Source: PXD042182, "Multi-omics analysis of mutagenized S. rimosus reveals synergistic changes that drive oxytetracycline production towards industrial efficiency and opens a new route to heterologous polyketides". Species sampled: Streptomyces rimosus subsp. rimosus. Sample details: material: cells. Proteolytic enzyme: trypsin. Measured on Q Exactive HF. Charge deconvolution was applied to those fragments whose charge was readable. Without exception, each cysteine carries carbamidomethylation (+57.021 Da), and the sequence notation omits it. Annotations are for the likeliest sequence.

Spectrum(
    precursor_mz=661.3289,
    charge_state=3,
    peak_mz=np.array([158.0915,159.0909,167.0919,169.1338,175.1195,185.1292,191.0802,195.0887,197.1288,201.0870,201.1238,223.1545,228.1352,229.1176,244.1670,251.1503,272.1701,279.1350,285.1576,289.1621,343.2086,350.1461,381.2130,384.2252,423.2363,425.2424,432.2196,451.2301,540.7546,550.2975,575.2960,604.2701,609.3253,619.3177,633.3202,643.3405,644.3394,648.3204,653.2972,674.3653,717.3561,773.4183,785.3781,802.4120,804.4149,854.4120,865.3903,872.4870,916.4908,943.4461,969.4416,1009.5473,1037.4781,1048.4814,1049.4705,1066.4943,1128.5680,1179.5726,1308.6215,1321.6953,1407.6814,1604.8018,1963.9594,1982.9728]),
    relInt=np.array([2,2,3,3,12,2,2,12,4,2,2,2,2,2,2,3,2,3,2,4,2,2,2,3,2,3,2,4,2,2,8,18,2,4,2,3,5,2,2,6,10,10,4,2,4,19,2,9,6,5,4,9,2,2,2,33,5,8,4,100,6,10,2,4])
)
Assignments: 175.12: y1 +R | 289.16: y2 +N | 604.27: y5 +GEE | 717.36: y6 +I | 854.41: y7 +H | 969.44: y8 +D | 1066.49: y9 +P | 1179.57: y10 +L | 1308.62: y11 +E | 1407.68: y12 +V | 802.41: y14²⁺ +PV | 195.09: b2 +HG | 575.30: b6 | 674.37: b7 +V | 916.49: b9 +EL | 1128.57: b11 +PD | 633.32: b12²⁺ +H | 158.09: y1-NH3 | 1048.48: y9-H2O | 1049.47: y9-NH3 | 167.09: a2 | 169.13: internal-PV-CO | 197.13: internal-PV | 201.12: internal-VE-CO | 223.15: internal-HI-CO | 229.12: internal-VE | 251.15: internal-HI | 350.15: internal-PDH | 381.21: internal-PSPV | 425.24: internal-PVVE | 609.33: internal-PSPVVE
Match: HGPSPVVELPDHIGEENR - 99%
Modified residues: none
Calculated mass: 1980.9654 Da
Precursor error: -0.2 ppm
Intensity explained: 48%
Cleavages seen: 12 of 17
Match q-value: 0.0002
Protein match: Carboxymethylenebutenolidase (clcD, A0ABY3YT36)
Protein positions: 67-84
Measured neutral mass: 1980.965 Da
Residues the ladder does not order: H1-G2, P3-S4, P5-V6, G14-E16